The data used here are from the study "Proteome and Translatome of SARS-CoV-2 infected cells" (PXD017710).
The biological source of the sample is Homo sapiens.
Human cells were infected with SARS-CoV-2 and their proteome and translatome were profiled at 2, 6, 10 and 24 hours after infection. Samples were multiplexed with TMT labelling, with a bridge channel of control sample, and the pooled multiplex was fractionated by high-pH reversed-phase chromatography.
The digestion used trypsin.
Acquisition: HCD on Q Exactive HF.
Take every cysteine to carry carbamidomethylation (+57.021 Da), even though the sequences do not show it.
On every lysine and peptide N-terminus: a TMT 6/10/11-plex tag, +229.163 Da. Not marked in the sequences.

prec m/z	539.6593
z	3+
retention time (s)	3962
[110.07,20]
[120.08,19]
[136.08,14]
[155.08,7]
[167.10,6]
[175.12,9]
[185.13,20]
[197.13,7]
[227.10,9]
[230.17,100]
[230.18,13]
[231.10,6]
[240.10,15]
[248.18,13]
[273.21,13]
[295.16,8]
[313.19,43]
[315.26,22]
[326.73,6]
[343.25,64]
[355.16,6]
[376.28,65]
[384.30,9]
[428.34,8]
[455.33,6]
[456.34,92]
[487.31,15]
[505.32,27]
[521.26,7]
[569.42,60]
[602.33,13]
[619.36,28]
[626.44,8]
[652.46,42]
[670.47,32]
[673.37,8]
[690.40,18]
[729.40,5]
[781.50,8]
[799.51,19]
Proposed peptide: IILTEQANEK
Assignment confidence: 0.99
Calculated mass: 1615.9551 Da; Explained intensity: 71%; Protein: Chromosome-associated kinesin KIF4A (KIF4A, O95239); Organism: Homo sapiens; Precursor neutral mass: 1615.956 Da; Order not fixed by the main ion series: none
Matched peaks: 230.17 (tag ion); 231.10 (int(TE)); 315.26 (a_1); 343.25 (b_1); 376.28 (y_1); 428.34 (a_2); 456.34 (b_2); 487.31 (y_2-H2O); 505.32 (y_2); 569.42 (b_3); 602.33 (y_3-NH3); 619.36 (y_3); 652.46 (b_4-H2O); 670.47 (b_4); 673.37 (y_4-NH3); 690.40 (y_4); 781.50 (b_5-H2O); 799.51 (b_5)